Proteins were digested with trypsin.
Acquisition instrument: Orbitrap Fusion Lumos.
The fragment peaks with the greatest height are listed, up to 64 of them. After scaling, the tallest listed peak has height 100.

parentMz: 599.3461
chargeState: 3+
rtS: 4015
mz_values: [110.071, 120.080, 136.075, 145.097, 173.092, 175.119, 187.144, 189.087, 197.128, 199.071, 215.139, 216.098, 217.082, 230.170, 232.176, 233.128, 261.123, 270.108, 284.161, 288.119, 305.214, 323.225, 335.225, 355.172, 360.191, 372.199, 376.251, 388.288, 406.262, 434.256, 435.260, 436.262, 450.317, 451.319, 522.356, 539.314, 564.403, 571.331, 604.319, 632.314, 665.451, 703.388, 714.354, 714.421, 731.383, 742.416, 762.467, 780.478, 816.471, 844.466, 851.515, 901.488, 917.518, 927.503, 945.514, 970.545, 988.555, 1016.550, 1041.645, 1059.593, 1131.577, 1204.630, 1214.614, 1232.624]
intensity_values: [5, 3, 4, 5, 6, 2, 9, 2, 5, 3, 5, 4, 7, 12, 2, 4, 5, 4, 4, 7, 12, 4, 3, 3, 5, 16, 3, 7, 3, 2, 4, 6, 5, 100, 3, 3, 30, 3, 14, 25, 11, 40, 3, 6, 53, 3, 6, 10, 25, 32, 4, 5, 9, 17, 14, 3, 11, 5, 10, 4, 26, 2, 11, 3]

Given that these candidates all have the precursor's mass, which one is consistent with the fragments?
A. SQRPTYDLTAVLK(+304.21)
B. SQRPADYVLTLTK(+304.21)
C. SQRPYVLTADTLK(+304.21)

Choose C, SQRPYVLTADTLK(+304.21). Matched b and y ion counts: 5 for A, 5 for B and 14 for C.

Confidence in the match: 99%
Ions assigned:
mz,ion
451.32,y1
564.40,y2
665.45,y3
780.48,y4
851.52,y5
216.10,b2
372.20,b3
632.31,b5
731.38,b6
844.47,b7
945.51,b8
1016.55,b9
1131.58,b10
1232.62,b11
762.47,y4-H2O
199.07,b2-NH3
355.17,b3-NH3
714.35,b6-NH3
927.50,b8-H2O
1214.61,b11-H2O
604.32,a5
703.39,a6
816.47,a7
917.52,a8
988.56,a9
1204.63,a11
145.10,int TA-CO
173.09,int TA
187.14,int LT-CO
189.09,int DT-CO
197.13,int LT-H2O
215.14,int LT
217.08,int DT
233.13,int PY-CO
261.12,int PY
270.11,int TAD-H2O
288.12,int TAD
360.19,int PYV
136.08,imm Y
305.21,whole tag